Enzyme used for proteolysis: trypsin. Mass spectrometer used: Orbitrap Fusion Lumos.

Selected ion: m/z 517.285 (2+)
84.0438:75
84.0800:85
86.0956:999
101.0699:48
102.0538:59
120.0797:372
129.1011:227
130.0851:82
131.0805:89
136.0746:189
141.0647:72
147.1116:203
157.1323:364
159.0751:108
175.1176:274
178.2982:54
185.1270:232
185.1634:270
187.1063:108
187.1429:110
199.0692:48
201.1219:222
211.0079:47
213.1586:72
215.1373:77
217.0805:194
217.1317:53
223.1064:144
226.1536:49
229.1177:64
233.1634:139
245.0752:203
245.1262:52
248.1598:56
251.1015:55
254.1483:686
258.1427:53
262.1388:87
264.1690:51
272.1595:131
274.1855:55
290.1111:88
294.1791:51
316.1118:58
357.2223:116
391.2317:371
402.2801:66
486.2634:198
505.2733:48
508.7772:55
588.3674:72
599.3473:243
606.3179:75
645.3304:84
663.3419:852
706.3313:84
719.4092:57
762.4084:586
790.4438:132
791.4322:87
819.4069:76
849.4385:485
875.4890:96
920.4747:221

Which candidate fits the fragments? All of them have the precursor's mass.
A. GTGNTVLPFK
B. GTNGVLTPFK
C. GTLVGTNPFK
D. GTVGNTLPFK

C fits best.

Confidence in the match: almost certain, 99%
Peak annotations: 147.1116 (y1) | 294.1791 (y2) | 391.2317 (y3) | 505.2733 (y4) | 606.3179 (y5) | 663.3419 (y6) | 762.4084 (y7) | 875.4890 (y8) | 159.0751 (b2) | 272.1595 (b3) | 129.1011 (y1-H2O) | 130.0851 (y1-NH3) | 645.3304 (y6-H2O) | 141.0647 (b2-H2O) | 254.1483 (b3-H2O) | 131.0805 (a2) | 185.1634 (int. LV-CO) | 187.1429 (int. TL-CO) | 213.1586 (int. LV) | 215.1373 (int. TL) | 217.1317 (int. PF-CO) | 245.1262 (int. PF) | 258.1427 (int. VGT) | 84.0800 (imm(K-NH3)) | 86.0956 (imm(L/I)) | 120.0797 (imm(F))